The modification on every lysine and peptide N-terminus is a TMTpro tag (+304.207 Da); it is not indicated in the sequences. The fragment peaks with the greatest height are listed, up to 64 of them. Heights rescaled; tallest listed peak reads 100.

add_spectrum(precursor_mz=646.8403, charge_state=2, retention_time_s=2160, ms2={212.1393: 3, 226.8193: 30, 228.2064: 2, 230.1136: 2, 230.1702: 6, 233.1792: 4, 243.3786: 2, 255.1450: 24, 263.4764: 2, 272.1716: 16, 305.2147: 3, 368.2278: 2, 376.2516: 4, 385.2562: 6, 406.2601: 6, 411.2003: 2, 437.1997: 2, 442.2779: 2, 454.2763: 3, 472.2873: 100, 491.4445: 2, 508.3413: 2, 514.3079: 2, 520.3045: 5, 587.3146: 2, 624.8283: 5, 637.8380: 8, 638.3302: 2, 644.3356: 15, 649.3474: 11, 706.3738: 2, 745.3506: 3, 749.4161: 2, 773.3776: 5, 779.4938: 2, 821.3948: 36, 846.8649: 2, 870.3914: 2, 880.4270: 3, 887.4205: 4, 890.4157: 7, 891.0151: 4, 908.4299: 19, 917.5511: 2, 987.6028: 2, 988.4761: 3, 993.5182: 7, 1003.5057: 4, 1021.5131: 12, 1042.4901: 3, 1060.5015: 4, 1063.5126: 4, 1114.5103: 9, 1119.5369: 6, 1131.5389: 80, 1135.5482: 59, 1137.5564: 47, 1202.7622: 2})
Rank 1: TNEGDSLPR, probability 0.99
PTMs: only the fixed ones
Calculated monoisotopic mass: 1291.6693 Da
Error: -2.5 ppm
Intensity explained: 50%
Cleavages seen: 7 of 8
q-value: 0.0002
Species: Bdellovibrio bacteriovorus
Neutral mass: 1291.666 Da
Annotation: 272.1716 y2 | 385.2562 y3 | 472.2873 y4 | 587.3146 y5 | 644.3356 y6 | 773.3776 y7 | 887.4205 y8 | 406.2601 b1 | 520.3045 b2 | 649.3474 b3 | 706.3738 b4 | 821.3948 b5 | 908.4299 b6 | 1021.5131 b7 | 255.1450 y2-NH3 | 368.2278 y3-NH3 | 454.2763 y4-H2O | 870.3914 y8-NH3 | 890.4157 b6-H2O | 1003.5057 b7-H2O | 880.4270 a6 | 993.5182 a7 | 637.8380 precursor-H2O++ | 638.3302 precursor-NH3++ | 305.2147 tag ion

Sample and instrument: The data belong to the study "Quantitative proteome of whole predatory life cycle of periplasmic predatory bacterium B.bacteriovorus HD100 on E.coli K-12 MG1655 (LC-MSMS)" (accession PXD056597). The sample derives from Bdellovibrio bacteriovorus HD100. Sample conditions: strain: HD100 and K-12 MG1655; material: cell pellet; genotype: wild type; medium: Ca/HEPES buffer. Enzymatic digestion was performed using trypsin. Analysis was carried out on Orbitrap Fusion Lumos.